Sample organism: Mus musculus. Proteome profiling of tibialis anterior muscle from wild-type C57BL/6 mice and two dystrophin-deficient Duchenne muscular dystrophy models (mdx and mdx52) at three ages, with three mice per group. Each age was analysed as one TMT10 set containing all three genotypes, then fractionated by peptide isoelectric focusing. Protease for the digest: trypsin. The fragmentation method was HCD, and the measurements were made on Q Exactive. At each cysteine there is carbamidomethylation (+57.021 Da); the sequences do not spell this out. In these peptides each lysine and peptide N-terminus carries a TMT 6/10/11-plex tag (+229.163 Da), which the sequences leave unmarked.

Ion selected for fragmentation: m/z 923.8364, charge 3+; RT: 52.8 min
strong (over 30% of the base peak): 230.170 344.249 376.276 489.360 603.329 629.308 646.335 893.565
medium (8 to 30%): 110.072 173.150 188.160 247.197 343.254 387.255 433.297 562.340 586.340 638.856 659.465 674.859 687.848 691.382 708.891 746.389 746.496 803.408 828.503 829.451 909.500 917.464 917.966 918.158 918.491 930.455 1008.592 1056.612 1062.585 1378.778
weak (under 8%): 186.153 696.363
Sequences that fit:
- R(cit)SGDGKSEDAGELDFSGLLK, very likely, 90%
Modified residues: citrullination on R1; Molecular formula: C111[13C]12H200N27[15N]3O41; Monoisotopic mass: 2768.4801 Da; Precursor error: +2.6 ppm; Cleavages seen: 9 of 19; Protein: Myosin-binding protein C, fast-type (Mybpc2, Q5XKE0); Measured neutral mass: 2768.487 Da
Matched peaks: 376.276: y1, 489.360: y2, 659.465: y4, 746.496: y5, 893.565: y6, 1008.592: y7, 1378.778: y11, 1062.585: y16^2, 387.255: b1, 646.335: b4, 696.363: b9^2, 803.408: y13-NH3^2, 629.308: b4-NH3, 687.848: b9-NH3^2, 930.455: b14-NH3^2, 918.158: precursor-NH3^3, 230.170: intact tag, 918.491: precursor-NH3^3 isotope